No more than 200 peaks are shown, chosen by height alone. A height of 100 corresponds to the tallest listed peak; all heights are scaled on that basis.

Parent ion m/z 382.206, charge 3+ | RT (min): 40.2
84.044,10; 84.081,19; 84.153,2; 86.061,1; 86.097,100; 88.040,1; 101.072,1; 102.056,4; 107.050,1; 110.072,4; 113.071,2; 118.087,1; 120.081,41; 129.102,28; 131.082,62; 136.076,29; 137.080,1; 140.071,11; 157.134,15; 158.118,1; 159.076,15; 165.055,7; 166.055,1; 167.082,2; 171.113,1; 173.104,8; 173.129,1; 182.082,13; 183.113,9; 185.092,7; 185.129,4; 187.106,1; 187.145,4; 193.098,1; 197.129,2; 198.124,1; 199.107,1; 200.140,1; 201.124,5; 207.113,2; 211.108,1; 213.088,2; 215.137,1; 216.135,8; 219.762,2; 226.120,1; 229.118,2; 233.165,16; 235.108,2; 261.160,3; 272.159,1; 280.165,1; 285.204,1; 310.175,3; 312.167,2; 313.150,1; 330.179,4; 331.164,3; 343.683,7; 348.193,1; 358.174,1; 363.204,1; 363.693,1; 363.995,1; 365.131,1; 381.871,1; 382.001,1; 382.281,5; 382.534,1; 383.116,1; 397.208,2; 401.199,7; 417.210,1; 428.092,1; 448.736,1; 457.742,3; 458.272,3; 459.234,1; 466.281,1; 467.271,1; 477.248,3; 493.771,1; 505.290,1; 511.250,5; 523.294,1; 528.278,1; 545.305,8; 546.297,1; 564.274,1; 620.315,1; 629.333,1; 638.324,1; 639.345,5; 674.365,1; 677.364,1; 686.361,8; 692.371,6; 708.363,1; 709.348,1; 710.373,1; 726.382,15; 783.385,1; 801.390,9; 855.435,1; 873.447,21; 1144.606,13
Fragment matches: K-NH3 immonium (84.081), L/I immonium (86.097), F immonium (120.081), a2 (131.082), Y immonium (136.076), Y immonium isotope (137.080), int AI-CO (157.134), b2 (159.076), y1 (182.082), int AI (185.129), int SK-H2O (198.124), y3++ (199.107), int FS-CO (207.113), int SK (216.135), int IF-CO (233.165), int FS (235.108), int IF (261.160), b3 (272.159), y2 (310.175), int SKN-H2O (312.167), int SKN (330.179), int IFS (348.193), int FSK (363.204), y6++ (363.693), y3 (397.208), int SKNS (417.210), int KNSK (458.272), int FSKN (477.248), y8++ (493.771), y4 (511.250), y5 (639.345), y6-H2O (708.363), y6-NH3 (709.348), y6 (726.382), y7-H2O (855.435), y7 (873.447), parent (1144.606)
Likeliest peptide: SAIFSKNSKY (very strong)
Modifications: none
Intensity explained: 67%
Backbone bonds with an ion: 8 of 9
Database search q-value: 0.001
Species: Homo sapiens
Observed mass: 1143.596 Da

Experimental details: Source species: Homo sapiens. Sample details: extract: MHC class I immunoprecipitated peptides. The samples were not digested with a protease. Which instrument? orbitrap.